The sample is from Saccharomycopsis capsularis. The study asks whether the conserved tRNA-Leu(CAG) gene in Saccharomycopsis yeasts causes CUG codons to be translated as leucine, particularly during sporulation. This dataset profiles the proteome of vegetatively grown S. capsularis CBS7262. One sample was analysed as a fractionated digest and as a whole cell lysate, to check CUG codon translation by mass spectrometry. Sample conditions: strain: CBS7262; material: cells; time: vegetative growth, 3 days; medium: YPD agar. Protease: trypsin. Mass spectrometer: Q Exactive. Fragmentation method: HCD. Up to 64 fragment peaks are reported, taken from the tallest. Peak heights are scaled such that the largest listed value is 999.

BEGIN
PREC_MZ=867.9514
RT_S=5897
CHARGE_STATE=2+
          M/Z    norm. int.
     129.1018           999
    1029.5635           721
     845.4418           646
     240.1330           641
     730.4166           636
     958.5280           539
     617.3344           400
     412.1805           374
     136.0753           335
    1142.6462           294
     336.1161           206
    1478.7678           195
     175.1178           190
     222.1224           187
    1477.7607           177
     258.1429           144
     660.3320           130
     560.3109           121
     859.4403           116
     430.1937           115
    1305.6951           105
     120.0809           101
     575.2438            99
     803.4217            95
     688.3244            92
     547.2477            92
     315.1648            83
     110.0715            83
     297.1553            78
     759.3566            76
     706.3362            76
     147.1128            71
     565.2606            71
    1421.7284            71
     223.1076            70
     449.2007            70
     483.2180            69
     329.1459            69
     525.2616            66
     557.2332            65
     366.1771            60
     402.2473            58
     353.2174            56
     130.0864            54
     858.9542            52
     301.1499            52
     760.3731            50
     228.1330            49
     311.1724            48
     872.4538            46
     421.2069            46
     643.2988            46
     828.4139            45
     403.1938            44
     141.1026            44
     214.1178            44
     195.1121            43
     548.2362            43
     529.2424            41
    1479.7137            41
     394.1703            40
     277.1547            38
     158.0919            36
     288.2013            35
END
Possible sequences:
* EKGDYLAIDLGGTNLR (99%)
Mods: none
Molecular formula: C75H123N21O26
Theoretical neutral mass: 1733.8948 Da
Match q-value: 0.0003
Protein: Phosphotransferase (DASC09_051840, A0AAV5QTM5)
Order not shown by the fragments: G12-T13
Marked peaks: 1029.5635 is y10; 845.4418 is y8; 240.1330 is b2-H2O; 730.4166 is y7; 958.5280 is y9; 617.3344 is y6; 412.1805 is b4-H2O; 136.0753 is imm. Y; 1142.6462 is y11; 336.1161 is internal GDY; 1478.7678 is y14 isotope; 175.1178 is y1; 1477.7607 is y14; 258.1429 is b2; 560.3109 is y5; 859.4403 is p-NH3++; 430.1937 is b4; 1305.6951 is y12; 575.2438 is b5-H2O; 803.4217 is y15++; 688.3244 is b6-H2O; 315.1648 is b3; 297.1553 is b3-H2O; 759.3566 is b7-H2O; 706.3362 is b6; 449.2007 is internal GDYL; 402.2473 is y3; 858.9542 is p-H2O++; 301.1499 is internal KGD; 228.1330 is internal NL; 872.4538 is b8-H2O; 828.4139 is y8-NH3; 277.1547 is internal YL; 158.0919 is y1-NH3; 288.2013 is y2